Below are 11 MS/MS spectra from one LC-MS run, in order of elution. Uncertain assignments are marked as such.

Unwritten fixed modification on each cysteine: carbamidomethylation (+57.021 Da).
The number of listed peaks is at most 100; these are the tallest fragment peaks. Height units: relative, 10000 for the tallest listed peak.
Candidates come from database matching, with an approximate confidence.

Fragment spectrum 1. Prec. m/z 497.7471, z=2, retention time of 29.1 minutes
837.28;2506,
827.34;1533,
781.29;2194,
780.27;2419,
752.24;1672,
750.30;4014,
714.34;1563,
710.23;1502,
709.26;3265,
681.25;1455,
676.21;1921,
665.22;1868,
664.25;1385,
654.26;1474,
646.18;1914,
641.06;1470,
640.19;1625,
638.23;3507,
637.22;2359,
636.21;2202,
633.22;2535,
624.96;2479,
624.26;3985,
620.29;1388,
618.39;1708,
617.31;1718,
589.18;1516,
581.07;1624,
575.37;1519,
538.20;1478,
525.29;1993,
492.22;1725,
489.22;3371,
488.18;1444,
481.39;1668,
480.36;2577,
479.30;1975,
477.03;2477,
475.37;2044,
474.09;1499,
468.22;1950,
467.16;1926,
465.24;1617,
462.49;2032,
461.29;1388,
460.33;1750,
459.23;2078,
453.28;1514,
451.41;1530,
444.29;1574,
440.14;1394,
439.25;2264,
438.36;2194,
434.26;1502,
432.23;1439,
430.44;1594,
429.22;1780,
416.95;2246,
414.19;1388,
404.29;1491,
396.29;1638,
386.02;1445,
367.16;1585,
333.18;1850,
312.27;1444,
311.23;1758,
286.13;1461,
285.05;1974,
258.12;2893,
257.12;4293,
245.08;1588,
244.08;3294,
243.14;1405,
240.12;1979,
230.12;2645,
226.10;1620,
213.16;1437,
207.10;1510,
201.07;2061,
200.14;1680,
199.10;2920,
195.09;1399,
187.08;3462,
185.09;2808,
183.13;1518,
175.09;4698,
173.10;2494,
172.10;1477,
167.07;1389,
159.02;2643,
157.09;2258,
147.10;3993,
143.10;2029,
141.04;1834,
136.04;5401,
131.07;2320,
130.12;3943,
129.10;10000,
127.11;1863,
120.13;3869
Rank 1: none found

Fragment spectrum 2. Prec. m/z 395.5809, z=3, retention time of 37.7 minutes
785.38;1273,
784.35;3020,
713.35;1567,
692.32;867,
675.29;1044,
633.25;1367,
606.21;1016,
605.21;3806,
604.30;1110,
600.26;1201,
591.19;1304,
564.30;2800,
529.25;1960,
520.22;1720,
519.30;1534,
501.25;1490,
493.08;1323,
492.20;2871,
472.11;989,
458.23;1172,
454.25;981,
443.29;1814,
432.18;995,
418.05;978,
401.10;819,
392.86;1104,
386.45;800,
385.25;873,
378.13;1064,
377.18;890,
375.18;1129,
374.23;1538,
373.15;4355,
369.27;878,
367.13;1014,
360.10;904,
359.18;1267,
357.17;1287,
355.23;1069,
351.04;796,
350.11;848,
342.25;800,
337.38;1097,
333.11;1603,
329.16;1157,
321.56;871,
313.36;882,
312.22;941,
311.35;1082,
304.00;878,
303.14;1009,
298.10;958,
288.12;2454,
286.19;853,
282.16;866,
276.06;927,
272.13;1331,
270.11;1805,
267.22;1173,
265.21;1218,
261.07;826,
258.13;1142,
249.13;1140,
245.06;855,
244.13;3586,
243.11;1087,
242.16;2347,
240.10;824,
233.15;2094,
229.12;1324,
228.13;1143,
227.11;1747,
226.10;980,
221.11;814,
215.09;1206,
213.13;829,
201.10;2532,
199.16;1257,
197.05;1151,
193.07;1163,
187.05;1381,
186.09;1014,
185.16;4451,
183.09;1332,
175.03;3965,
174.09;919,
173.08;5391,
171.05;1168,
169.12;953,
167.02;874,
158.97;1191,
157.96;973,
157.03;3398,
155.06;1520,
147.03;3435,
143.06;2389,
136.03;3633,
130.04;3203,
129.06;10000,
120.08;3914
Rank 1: LSSIALVKPEK
Reliability: confident, 99%
Peak assignments: 129.06 (y1-H2O+), 147.03 (y1+), 173.08 (a2+), 183.09 (b2-H2O+), 201.10 (b2+), 258.13 (y2-H2O+), 270.11 (b3-H2O+), 276.06 (y2+), 288.12 (b3+), 357.17 (y6++), 373.15 (y3+), 374.23 (y3+ M+1), 392.86 (y7++), 401.10 (b4+), 501.25 (y4+), 600.26 (y5+), 713.35 (y6+), 784.35 (y7+), 785.38 (y7+ M+1)

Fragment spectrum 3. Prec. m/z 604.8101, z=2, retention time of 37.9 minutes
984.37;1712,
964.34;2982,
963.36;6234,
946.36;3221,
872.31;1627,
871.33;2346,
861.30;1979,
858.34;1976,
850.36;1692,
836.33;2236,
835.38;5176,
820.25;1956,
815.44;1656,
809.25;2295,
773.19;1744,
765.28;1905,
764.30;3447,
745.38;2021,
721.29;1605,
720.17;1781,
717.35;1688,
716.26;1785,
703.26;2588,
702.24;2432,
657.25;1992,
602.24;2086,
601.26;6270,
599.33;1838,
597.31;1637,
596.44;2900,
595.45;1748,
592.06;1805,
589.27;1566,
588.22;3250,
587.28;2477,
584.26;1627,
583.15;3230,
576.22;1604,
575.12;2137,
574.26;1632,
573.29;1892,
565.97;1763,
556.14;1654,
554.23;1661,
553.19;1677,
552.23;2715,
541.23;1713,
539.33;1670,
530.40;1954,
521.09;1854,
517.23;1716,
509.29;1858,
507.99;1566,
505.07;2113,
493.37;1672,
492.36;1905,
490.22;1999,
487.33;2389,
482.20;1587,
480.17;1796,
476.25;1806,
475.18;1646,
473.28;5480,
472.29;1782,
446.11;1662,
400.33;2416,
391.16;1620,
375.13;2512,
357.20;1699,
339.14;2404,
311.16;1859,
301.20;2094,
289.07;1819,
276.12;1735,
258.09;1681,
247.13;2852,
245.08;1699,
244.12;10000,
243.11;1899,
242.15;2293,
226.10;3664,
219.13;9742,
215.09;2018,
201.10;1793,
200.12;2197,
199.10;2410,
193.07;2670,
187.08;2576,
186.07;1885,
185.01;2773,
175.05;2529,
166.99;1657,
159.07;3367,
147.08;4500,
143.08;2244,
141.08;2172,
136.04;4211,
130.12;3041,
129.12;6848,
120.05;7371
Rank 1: none found

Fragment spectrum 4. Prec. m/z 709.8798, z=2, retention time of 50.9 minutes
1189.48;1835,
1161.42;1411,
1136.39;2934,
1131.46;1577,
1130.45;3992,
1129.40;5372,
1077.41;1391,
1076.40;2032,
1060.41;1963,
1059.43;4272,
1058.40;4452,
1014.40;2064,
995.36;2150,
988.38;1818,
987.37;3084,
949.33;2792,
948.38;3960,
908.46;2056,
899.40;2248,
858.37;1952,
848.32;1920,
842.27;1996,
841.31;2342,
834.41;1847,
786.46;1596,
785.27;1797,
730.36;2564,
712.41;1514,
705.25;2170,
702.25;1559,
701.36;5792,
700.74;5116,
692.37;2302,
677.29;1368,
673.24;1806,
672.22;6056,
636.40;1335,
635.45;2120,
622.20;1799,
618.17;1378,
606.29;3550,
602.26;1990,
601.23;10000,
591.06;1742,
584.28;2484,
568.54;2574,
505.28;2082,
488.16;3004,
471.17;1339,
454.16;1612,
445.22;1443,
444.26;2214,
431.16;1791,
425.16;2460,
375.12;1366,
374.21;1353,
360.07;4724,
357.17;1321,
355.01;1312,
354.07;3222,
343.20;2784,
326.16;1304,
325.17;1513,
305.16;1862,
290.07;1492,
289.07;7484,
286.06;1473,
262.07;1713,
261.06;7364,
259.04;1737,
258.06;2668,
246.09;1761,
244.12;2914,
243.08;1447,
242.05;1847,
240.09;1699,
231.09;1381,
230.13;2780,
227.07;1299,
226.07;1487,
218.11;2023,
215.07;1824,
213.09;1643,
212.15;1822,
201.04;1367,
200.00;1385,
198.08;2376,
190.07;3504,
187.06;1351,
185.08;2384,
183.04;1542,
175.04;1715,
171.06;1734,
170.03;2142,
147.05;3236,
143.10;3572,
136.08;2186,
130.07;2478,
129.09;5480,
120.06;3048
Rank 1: QTLQNEVTSLSAK
Reliability: confident, 99%
Peak assignments: 129.09 (y1-H2O+), 147.05 (y1+), 200.00 (y2-H2O+), 212.15 (b2-H2O+), 218.11 (y2+), 230.13 (b2+), 305.16 (y3+), 325.17 (b3-H2O+), 343.20 (b3+), 454.16 (b4-NH3+), 471.17 (b4+), 505.28 (y5+), 606.29 (y6+), 700.74 (precursor-H2O++), 705.25 (y7+), 834.41 (y8+), 948.38 (y9+), 949.33 (y9+ M+1), 1076.40 (y10+), 1077.41 (y10+ M+1), 1189.48 (y11+)

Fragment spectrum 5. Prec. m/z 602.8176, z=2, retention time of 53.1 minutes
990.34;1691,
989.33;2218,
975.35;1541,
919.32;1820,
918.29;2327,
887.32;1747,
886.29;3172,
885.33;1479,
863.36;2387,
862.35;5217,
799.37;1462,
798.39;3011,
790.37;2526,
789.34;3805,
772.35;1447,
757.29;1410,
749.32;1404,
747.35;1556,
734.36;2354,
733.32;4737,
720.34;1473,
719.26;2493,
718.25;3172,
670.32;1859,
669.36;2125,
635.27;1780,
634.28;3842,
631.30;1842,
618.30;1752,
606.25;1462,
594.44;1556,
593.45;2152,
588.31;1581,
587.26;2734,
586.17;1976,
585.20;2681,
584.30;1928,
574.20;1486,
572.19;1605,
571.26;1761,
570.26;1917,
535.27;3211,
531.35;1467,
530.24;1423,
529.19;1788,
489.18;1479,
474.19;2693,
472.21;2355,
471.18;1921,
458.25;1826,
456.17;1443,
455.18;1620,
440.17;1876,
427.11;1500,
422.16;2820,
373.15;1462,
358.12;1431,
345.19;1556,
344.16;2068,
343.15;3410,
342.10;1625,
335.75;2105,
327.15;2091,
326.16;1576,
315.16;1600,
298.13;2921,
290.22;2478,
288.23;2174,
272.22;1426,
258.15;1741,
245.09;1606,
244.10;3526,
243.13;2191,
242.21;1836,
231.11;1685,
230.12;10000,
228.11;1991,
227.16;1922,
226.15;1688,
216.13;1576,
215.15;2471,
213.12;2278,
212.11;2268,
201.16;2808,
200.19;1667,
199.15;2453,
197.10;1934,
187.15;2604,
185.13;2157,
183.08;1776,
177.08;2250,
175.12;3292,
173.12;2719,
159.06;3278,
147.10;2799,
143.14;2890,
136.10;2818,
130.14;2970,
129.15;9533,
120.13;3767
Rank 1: DNIEVVLM[+15.9949]QK
Reliability: fairly confident, 95%
Peak assignments: 129.15 (y1-H2O+), 147.10 (y1+), 212.11 (b2-H2O+), 213.12 (b2-NH3+), 230.12 (b2+), 258.15 (y2-NH3+), 315.16 (a3+), 326.16 (b3-NH3+), 343.15 (b3+), 422.16 (y3+), 455.18 (b4-NH3+), 472.21 (b4+), 535.27 (y4+), 634.28 (y5+), 635.27 (y5+ M+1), 733.32 (y6+), 734.36 (y6+ M+1), 862.35 (y7+), 863.36 (y7+ M+1)

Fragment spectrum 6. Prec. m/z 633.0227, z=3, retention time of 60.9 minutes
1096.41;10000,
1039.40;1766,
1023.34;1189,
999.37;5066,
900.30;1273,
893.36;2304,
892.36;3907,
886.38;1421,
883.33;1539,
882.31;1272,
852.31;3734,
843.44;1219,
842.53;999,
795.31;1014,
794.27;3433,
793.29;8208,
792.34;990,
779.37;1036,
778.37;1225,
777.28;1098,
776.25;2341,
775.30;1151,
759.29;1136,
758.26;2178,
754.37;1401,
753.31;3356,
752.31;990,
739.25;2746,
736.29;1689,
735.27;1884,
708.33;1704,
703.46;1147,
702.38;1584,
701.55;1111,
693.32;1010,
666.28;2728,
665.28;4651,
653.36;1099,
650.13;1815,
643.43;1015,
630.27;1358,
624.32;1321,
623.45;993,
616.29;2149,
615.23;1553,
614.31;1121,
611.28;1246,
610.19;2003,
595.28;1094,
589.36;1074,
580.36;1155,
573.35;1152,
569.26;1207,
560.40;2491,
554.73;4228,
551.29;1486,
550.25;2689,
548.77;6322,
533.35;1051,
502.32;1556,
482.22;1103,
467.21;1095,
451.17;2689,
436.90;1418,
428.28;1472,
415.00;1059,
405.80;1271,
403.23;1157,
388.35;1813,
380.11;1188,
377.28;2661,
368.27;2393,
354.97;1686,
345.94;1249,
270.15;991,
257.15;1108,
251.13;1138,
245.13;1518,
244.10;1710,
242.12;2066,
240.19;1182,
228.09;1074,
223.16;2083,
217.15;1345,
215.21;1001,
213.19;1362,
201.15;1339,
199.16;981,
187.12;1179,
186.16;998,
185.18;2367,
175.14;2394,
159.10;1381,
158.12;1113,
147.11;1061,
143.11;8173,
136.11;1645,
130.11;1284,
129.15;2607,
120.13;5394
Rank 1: LQQGLLVASTQQQVIDR
Reliability: fairly confident, 90%
Peak assignments: 175.14 (y1+), 242.12 (b2+), 403.23 (y3+), 502.32 (y4+), 573.35 (y10++), 630.27 (y5+), 653.36 (b6+), 758.26 (y6+), 759.29 (y6+ M+1), 886.38 (y7+), 892.36 (y16++)

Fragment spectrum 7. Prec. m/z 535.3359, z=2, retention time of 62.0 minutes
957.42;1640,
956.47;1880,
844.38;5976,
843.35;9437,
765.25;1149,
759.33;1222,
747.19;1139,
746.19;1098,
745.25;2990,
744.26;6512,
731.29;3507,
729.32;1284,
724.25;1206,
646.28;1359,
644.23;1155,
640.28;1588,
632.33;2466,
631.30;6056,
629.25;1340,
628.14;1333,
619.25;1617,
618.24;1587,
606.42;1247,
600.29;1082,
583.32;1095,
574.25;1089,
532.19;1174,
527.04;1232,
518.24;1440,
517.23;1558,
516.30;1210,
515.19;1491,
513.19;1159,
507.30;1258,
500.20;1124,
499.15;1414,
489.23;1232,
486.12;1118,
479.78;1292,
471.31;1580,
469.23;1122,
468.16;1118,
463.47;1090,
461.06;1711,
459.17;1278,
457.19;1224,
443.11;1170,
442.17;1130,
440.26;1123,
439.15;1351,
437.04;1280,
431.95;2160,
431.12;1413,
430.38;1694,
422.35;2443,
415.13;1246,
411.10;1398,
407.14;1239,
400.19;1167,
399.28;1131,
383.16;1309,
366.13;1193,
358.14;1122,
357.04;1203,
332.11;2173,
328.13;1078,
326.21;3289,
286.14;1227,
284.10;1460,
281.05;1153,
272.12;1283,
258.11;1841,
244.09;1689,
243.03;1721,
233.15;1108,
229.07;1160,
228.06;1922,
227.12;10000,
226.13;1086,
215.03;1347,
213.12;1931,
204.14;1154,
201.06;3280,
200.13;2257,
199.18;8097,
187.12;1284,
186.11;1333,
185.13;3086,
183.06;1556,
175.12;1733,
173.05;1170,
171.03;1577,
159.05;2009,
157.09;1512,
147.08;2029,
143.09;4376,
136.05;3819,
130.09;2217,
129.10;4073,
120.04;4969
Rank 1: ILVLGLEGAGK
Reliability: confident, 99%
Peak assignments: 129.10 (y1-H2O+), 147.08 (y1+), 199.18 (a2+), 204.14 (y2+), 227.12 (b2+), 258.11 (y3-NH3+), 326.21 (b3+), 332.11 (y4+), 574.25 (y6+), 631.30 (y7+), 632.33 (y7+ M+1), 744.26 (y8+), 745.25 (y8+ M+1), 843.35 (y9+), 844.38 (y9+ M+1), 956.47 (y10+)

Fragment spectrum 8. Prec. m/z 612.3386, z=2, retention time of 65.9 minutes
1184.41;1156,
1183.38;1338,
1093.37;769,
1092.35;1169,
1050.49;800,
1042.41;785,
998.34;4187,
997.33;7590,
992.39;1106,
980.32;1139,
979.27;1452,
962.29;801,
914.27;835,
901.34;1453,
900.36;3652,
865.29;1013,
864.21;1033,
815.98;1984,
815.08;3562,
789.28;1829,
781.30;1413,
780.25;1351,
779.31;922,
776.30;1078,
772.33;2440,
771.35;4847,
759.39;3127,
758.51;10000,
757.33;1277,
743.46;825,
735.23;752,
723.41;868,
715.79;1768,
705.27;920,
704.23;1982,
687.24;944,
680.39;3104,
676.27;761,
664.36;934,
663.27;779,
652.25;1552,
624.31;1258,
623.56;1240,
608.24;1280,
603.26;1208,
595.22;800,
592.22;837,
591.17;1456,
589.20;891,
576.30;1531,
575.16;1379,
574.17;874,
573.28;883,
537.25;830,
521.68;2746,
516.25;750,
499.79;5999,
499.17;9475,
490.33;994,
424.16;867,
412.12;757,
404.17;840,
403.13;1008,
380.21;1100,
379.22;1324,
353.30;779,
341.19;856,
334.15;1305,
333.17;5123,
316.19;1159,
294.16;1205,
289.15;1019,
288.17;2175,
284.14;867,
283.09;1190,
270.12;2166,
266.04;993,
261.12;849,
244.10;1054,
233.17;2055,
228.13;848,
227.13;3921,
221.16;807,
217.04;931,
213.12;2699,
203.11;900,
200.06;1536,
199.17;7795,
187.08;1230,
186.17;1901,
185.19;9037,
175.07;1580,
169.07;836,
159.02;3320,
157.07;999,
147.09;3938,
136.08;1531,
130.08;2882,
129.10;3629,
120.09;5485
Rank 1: IIPEYSNIFK
Reliability: confident, 98%
Peak assignments: 120.09 (immonium F), 129.10 (y1-H2O+), 136.08 (immonium Y), 147.09 (y1+), 199.17 (a2+), 227.13 (b2+), 294.16 (y2+), 499.17 (y8++), 603.26 (precursor-H2O++), 608.24 (y5+), 771.35 (y6+), 772.33 (y6+ M+1), 900.36 (y7+), 901.34 (y7+ M+1), 997.33 (y8+), 998.34 (y8+ M+1)

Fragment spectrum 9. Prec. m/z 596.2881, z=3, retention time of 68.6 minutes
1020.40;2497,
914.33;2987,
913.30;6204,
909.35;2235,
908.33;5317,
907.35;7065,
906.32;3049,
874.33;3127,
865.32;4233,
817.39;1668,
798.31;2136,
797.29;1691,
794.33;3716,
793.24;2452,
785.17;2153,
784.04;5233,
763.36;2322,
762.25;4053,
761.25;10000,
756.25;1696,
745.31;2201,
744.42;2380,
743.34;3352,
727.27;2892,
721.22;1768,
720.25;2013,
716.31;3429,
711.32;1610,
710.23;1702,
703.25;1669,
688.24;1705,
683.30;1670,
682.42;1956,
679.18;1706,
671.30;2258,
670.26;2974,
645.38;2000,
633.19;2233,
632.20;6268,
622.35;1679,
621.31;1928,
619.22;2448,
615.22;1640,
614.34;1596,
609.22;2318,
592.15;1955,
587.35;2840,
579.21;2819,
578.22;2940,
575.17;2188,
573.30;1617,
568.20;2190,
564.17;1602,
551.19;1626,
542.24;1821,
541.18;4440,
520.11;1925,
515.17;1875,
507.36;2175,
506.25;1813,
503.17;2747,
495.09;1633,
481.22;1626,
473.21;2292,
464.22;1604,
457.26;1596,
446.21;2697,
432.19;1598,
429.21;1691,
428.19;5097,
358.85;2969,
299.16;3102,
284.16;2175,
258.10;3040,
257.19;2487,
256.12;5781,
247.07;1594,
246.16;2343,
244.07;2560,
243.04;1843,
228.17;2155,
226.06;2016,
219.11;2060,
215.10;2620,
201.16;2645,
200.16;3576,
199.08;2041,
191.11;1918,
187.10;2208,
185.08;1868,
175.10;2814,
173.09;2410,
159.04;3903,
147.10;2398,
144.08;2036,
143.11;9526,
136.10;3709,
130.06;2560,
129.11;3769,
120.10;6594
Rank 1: unassigned

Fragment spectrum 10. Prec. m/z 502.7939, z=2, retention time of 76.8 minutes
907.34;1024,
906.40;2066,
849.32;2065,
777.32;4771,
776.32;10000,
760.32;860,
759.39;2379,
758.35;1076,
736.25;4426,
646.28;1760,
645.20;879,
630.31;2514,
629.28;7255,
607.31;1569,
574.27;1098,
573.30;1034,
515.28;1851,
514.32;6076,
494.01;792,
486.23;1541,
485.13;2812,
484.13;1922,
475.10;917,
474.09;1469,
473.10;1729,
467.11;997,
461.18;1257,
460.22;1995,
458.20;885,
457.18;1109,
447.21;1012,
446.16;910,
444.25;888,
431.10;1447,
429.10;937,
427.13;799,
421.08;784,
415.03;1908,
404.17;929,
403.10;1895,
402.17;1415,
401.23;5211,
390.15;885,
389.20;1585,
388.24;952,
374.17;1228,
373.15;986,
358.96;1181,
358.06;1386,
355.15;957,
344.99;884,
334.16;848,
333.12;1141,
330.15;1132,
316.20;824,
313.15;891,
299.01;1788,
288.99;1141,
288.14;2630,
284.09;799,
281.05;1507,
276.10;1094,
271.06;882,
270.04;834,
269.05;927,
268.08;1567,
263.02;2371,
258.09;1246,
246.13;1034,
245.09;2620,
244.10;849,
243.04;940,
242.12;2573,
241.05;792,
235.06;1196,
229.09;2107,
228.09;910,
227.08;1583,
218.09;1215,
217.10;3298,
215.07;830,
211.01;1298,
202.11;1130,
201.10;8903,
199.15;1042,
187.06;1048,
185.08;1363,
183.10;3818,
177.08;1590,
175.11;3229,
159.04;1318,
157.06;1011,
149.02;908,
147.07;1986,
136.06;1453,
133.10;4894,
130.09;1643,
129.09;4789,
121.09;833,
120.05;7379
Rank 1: EVFDILLR
Reliability: fairly confident, 95%
Peak assignments: 120.05 (immonium F), 157.06 (y1-H2O+), 175.11 (y1+), 201.10 (a2+), 211.01 (b2-H2O+), 229.09 (b2+), 288.14 (y2+), 358.06 (b3-H2O+), 401.23 (y3+), 402.17 (y3+ M+1), 473.10 (b4-H2O+), 494.01 (precursor-H2O++), 514.32 (y4+), 515.28 (y4+ M+1), 629.28 (y5+), 630.31 (y5+ M+1), 759.39 (y6-NH3+), 760.32 (y6-NH3+ M+1), 776.32 (y6+), 777.32 (y6+ M+1)

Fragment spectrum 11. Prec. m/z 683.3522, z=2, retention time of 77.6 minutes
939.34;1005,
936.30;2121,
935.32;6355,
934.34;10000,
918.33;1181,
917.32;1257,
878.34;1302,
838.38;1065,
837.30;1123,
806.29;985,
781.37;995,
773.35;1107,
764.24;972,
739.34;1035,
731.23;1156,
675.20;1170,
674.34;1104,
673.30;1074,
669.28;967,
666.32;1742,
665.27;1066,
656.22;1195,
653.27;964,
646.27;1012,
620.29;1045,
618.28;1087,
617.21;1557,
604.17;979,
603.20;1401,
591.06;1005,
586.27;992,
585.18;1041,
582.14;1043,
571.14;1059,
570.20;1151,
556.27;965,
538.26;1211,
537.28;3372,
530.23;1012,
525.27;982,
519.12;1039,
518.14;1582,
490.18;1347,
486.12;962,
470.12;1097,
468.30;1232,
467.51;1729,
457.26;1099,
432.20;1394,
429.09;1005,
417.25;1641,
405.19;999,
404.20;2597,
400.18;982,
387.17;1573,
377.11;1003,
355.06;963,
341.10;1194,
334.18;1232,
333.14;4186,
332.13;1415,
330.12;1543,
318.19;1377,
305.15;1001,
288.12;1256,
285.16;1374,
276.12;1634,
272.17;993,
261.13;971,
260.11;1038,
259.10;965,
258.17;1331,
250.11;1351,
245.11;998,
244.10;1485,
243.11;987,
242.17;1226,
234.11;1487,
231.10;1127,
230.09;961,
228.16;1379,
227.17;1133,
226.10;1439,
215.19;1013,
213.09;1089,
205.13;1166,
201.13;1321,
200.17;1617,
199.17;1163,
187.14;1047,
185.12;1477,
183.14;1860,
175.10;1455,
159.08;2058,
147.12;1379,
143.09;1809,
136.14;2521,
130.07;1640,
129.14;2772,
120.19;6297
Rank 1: GAFGVPSFWVNGK
Reliability: fairly confident, 95%
Peak assignments: 120.19 (immonium F), 129.14 (b2+ or y1-H2O+), 147.12 (y1+), 159.08 (immonium W), 187.14 (y2-NH3+), 258.17 (b3-H2O+), 276.12 (b3+), 305.15 (a4+), 318.19 (y3+), 333.14 (b4+), 400.18 (y4-NH3+), 404.20 (a5+), 417.25 (y4+), 432.20 (b5+), 674.34 (precursor-H2O++), 934.34 (y8+), 935.32 (y8+ M+1)

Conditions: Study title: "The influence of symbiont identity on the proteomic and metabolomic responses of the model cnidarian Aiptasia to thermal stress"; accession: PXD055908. The sample is from Exaiptasia diaphana. The sample: material: host tissue fraction (symbionts removed). Digestion enzyme: trypsin. Acquisition details: instrument Orbitrap Fusion Lumos, fragmentation HCD. Fragment m/z values are accurate only to about 0.5.